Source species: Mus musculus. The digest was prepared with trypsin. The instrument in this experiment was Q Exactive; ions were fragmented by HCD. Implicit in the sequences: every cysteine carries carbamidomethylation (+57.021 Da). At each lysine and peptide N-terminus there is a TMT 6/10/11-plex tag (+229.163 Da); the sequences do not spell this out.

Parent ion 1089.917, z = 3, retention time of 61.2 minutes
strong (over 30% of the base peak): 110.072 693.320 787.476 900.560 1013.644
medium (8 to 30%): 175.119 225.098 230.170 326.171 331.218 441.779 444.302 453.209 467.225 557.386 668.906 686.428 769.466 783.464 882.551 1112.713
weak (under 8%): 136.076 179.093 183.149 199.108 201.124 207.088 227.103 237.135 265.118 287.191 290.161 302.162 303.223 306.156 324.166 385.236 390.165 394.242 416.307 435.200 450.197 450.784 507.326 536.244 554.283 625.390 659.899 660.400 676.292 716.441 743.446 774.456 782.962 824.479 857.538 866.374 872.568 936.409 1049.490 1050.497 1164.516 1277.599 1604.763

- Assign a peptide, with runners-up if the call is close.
  TLLETLLVHSLDTPLDIDIAGDPEYER
Probability correct: 0.99

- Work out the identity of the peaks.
    110.07 imm(H)
  136.08 imm(Y)
  175.12 y1
  199.11 internal TP
  201.12 internal SL
  207.09 internal HS-H2O
  225.10 internal HS
  227.10 internal PE
  230.17 whole tag
  237.14 internal VH
  303.22 a1
  306.16 internal VHS-H2O
  324.17 internal VHS
  326.17 internal PLD
  331.22 b1
  390.17 internal PEY
  416.31 a2
  444.30 b2
  450.20 y3-NH3
  453.21 internal HSLD
  467.23 y3
  554.28 internal PLDID
  557.39 b3
  625.39 b9++
  659.90 b10-H2O++
  660.40 b10-H2O++ M+1
  668.91 b10++
  676.29 y5-NH3
  686.43 b4
  693.32 y5
  716.44 b11-H2O++
  769.47 b5-H2O
  782.96 b12++
  783.46 b12++ M+1
  787.48 b5
  824.48 b13-H2O++
  872.57 a6
  882.55 b6-H2O
  900.56 b6
  936.41 y8
  1013.64 b7
  1049.49 y9
  1050.50 y9 M+1
  1112.71 b8
  1164.52 y10
  1277.60 y11